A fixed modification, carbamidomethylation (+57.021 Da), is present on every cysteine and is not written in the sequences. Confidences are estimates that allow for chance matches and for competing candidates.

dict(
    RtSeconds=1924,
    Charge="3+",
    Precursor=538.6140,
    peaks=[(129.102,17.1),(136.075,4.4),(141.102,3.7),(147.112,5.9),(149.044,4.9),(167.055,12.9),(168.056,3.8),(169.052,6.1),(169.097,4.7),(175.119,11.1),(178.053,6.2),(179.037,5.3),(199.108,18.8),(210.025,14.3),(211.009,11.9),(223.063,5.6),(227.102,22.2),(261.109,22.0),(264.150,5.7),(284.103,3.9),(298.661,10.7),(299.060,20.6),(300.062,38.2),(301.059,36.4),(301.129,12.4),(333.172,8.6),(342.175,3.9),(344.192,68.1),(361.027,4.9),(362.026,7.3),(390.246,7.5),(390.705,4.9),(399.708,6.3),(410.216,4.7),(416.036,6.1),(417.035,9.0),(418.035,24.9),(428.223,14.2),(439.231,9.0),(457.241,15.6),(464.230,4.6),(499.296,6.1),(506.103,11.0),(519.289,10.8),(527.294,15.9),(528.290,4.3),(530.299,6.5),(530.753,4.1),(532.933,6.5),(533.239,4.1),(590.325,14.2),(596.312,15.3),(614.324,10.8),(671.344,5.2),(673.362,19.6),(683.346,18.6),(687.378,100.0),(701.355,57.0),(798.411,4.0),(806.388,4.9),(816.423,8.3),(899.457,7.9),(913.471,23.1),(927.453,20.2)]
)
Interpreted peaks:
687.378  y6
344.192  y6²⁺
701.355  b7
913.471  y8
227.102  internal PE
927.453  b9
673.362  a7
199.108  internal PE-CO
683.346  b7-H2O
527.294  b5
457.241  y8²⁺
596.312  b6-H2O
428.223  b4
590.325  y5
175.119  y1
614.324  b6
519.289  y4
298.661  b6-H2O²⁺
816.423  y7
899.457  a9
390.246  y3
532.933  precursor-NH3³⁺
399.708  b8²⁺
499.296  a5
264.150  b5²⁺
390.705  b8-H2O²⁺
169.097  internal PA
410.216  b4-H2O
464.230  b9²⁺
798.411  b8
342.175  b7-H2O²⁺
141.102  internal PA-CO
Rank 1: RSPSVSSPEPAEKSR
Confidence: confident
Modified residues: none; Explained intensity: 61%; Bonds covered: 10 of 14; Protein's organism: Homo sapiens; Observed mass: 1612.820 Da; Order not fixed by the main ion series: R1-S4, K13-S14

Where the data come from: Species in the dataset: Homo sapiens and Mus musculus. The digest was prepared with trypsin. Acquisition instrument: Q Exactive.